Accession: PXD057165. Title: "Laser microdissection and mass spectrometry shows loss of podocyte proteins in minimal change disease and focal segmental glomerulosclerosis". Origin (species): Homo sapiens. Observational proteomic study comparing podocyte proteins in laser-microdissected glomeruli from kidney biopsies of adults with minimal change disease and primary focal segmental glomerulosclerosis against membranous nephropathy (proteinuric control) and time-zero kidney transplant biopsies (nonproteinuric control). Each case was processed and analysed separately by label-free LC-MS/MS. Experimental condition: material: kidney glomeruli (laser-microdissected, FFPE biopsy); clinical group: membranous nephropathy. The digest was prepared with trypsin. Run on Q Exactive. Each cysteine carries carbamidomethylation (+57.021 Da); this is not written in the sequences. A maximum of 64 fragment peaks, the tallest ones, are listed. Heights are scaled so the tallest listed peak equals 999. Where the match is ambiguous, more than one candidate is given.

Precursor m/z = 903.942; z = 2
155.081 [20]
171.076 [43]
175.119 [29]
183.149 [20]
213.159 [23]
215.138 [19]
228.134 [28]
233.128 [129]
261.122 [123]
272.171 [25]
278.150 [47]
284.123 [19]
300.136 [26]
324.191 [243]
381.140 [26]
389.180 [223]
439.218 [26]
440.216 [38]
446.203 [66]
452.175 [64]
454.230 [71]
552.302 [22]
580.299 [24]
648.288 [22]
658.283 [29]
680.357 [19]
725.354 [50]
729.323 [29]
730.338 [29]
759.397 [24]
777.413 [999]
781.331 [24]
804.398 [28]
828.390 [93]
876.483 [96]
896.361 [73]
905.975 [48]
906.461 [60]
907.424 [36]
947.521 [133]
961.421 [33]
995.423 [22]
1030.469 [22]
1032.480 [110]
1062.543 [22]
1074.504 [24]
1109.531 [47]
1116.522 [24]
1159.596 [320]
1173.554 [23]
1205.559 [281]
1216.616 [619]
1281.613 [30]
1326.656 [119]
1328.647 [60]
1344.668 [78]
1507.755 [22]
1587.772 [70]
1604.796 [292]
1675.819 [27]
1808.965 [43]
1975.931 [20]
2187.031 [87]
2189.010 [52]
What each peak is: none
Matches: no peptide assigned
Neutral mass: 1805.869 Da